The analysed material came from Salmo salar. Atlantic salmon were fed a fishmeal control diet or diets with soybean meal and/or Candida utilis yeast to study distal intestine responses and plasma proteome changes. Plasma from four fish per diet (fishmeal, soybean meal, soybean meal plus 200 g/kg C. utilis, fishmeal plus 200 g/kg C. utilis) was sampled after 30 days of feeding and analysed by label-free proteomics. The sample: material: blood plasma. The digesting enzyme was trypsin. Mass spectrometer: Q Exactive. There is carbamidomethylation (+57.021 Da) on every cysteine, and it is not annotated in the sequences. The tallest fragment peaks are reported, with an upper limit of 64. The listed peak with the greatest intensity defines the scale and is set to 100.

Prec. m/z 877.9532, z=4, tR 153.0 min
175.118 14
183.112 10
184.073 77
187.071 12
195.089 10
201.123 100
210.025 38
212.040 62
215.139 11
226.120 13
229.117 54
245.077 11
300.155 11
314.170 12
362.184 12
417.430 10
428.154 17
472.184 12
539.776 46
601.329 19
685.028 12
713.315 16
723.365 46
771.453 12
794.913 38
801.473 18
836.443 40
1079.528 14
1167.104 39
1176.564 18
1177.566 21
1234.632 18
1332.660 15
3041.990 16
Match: HGGVIMGAIGNAVGLMDDLVGGMSGLSDLHAFKLR [low]
Observed mass: 3507.784 Da
Annotation:
y1	175.118
y6	771.453
y15^2	794.913
b2	195.089
b8	723.365
b8^2	362.184
b9	836.443
b12^2	539.776
b14	1234.632